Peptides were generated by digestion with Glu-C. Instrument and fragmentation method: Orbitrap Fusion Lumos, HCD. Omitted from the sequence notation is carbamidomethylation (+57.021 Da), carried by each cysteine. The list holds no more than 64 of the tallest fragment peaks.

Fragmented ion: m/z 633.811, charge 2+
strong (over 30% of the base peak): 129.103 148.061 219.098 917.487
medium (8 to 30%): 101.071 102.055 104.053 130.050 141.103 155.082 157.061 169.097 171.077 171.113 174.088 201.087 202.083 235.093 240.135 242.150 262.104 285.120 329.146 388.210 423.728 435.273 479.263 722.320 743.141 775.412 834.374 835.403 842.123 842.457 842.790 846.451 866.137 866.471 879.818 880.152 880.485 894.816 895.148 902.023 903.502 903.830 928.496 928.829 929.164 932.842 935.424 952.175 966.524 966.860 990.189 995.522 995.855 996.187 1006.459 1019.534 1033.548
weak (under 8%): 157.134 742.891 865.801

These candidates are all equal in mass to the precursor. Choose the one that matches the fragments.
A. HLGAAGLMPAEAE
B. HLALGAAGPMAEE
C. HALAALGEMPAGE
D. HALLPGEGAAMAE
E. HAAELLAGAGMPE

D

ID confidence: near certain
Ions assigned: [(148.06, "y1"), (219.10, "y2"), (917.49, "b10"), (130.05, "y1-H2O"), (423.73, "b9++"), (775.41, "b8"), (104.05, "immonium M"), (435.27, "b4"), (329.15, "internal EGAA"), (102.06, "immonium E"), (388.21, "b8++"), (846.45, "b9"), (201.09, "y2-H2O")]